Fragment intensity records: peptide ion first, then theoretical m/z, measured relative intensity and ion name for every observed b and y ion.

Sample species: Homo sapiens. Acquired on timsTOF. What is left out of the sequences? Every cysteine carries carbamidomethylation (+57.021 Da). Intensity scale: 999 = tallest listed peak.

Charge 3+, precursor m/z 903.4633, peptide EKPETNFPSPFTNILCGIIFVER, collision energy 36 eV
304.162	342	y2
403.230	600	y3
550.298	409	y4
553.805	554	y9²⁺
637.806	585	b11²⁺
663.382	999	y5
801.894	662	b14²⁺
833.488	347	y7
846.399	269	b7
858.436	507	b15²⁺
931.995	243	y16²⁺
938.451	326	b16²⁺
993.519	404	y8
1005.529	539	y17²⁺
1030.484	243	b9
1106.603	393	y9
1219.687	259	y10
1226.122	160	y21²⁺
1267.635	435	b22²⁺
1274.605	290	b11
1290.170	280	y22²⁺

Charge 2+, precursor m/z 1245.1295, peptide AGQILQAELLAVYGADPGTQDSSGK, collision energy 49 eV
291.166	703	y3
483.293	168	b5
682.388	863	b7
722.332	911	y7
779.353	999	y8
811.431	480	b8
876.406	559	y9
924.515	512	b9
991.433	248	y10
1037.599	416	b10
1062.470	232	y11
1108.636	847	b11
1119.491	559	y12
1207.704	400	b12
1282.555	400	y13
1370.768	312	b13
1381.623	304	y14
1427.789	583	b14
1452.660	312	y15
1613.853	392	b16
1678.828	783	y17

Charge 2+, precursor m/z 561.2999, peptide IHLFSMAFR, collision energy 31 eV
251.150	235	b2
364.234	199	b3
524.265	85	y4
611.297	223	y5
758.365	587	y6
871.449	999	y7
947.481	98	b8

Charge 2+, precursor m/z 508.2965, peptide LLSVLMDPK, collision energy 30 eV
227.175	999	b2
244.166	493	y2
314.207	555	b3
359.193	825	y3
413.276	319	b4
490.233	583	y4
526.360	673	b5
603.317	465	y5
702.385	291	y6
789.417	937	y7
902.502	402	y8

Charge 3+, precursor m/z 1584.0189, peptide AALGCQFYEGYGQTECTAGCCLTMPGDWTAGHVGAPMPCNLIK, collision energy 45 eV
601.276	894	b6
748.345	403	b7
972.501	394	y8
1010.990	999	y19²⁺
1040.451	473	b9
1076.510	841	y20²⁺
1602.697	263	y29²⁺

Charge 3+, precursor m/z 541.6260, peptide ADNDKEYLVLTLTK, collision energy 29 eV
301.114	588	b3
462.292	286	y4
475.217	531	b8²⁺
475.800	385	y8²⁺
524.751	437	b9²⁺
544.236	520	b5
575.376	999	y5
604.368	500	y10²⁺
673.279	302	b6
674.445	520	y6
776.417	421	y13²⁺
836.342	323	b7
949.426	203	b8
1048.495	370	b9

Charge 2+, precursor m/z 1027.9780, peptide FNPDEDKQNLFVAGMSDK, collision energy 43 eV
349.172	813	y3
537.234	930	y5
608.271	999	y6
707.339	783	y7
967.492	421	y9
1081.535	979	y10
1348.617	411	b11

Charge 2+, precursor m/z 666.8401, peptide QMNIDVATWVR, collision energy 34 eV
260.106	176	b2
374.149	262	b3
460.267	191	y3
487.233	115	b4
561.314	160	y4
602.260	275	b5
632.352	999	y5
731.420	535	y6
846.447	816	y7
959.531	241	y8
1073.574	774	y9
1204.614	63	y10

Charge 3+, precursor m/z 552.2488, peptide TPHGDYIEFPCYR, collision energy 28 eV
254.611	656	b5²⁺
298.136	696	y4²⁺
338.182	474	y2
371.671	818	y5²⁺
393.188	833	b4
457.206	383	b8²⁺
498.213	313	y3
508.215	293	b5
595.266	833	y4
671.278	863	b6
728.819	353	y11²⁺
742.334	989	y5
784.362	389	b7
871.377	732	y6
913.405	999	b8
1060.473	232	b9

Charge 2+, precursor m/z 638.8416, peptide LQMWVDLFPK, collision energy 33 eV
242.150	551	b2
244.166	254	y2
373.190	260	b3
391.234	221	y3
504.318	429	y4
559.270	234	b4
619.345	234	y5
718.413	999	y6
773.365	185	b6
886.449	139	b7
904.493	560	y7
1035.533	600	y8
1163.592	125	y9

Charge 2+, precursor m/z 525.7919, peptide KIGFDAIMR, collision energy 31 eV
242.186	222	b2
299.208	307	b3
419.243	135	y3
605.308	330	y5
632.340	275	b6
745.424	220	b7
752.376	215	y6
809.397	999	y7
876.465	145	b8
922.482	197	y8

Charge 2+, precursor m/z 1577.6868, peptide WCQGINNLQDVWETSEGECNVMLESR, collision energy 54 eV
391.194	584	y3
635.318	377	y5
645.281	999	b5
1328.605	338	b11
1410.599	423	y12